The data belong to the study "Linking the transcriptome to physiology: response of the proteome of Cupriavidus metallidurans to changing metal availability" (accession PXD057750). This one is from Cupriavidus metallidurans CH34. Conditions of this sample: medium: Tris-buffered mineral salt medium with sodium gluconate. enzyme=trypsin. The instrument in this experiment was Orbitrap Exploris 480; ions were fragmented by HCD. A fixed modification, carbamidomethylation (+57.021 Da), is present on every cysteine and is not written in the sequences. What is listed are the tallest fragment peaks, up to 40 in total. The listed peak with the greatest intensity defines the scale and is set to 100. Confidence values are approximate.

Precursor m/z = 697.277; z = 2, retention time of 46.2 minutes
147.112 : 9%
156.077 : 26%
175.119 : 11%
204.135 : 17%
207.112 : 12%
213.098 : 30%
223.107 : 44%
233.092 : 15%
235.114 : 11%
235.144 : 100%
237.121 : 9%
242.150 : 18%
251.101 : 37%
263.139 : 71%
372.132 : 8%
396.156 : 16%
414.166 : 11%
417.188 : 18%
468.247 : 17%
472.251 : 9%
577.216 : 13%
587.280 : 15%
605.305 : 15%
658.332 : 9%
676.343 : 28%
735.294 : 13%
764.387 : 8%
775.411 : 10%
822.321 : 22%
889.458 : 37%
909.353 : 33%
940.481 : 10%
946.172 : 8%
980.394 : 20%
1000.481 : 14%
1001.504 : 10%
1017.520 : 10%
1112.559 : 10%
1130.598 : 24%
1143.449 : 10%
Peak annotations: y1 at 156.077; y2 at 213.098; y4 at 417.188; y5 at 577.216; y7 at 735.294; y8 at 822.321; y9 at 909.353; y10 at 980.394; y11 at 1143.449; b2 at 251.101; b3 at 414.166; b2-18 at 233.092; b3-18 at 396.156; a2 at 223.107
First choice: YSYASSGTCGFGH - confident
Monoisotopic mass: 1392.5405 Da; From protein: Extra-cytoplasmic Solute Receptor protein (bug, Q1LR19); Location: 155-167; Taxon: Cupriavidus metallidurans; Measured neutral mass: 1392.539 Da; Stretches of unproven order: Y1-S2, G7-T8, G10-F11